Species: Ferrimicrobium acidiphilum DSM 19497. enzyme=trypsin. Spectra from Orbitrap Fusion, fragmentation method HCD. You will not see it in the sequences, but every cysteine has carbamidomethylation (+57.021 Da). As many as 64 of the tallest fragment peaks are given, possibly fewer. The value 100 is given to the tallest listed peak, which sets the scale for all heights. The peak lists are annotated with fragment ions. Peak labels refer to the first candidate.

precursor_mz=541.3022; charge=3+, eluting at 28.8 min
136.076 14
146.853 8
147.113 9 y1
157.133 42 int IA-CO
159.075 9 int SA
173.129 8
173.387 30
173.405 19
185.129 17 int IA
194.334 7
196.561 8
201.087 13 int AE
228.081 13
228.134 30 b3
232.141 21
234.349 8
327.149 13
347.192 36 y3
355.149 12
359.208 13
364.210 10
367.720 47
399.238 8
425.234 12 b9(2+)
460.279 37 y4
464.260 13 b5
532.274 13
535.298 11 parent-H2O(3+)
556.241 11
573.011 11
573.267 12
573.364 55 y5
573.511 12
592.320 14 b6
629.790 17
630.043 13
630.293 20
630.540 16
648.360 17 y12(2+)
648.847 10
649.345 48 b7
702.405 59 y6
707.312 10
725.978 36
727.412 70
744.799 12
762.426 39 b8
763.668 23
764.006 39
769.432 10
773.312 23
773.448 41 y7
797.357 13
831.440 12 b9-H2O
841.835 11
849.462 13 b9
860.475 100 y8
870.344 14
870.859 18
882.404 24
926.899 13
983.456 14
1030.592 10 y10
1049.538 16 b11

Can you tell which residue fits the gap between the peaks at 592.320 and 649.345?
The spacing comes out at 57.025. That corresponds to glycine (G), residue mass 57.021.

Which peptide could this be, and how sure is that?
GGLVHQGISAELIAEK, 0.99

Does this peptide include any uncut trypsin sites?
Zero missed sites.

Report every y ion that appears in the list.
y1, y3, y4, y5, y6, y7, y8, y10 and y12.

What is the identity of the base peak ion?
m/z 860.475 is identified as y8, representing the last 8 residues (SAELIAEK), charge 1+.

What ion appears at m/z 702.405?
That's y6 at m/z 702.405, in other words the last 6 residues (ELIAEK), charge 1+.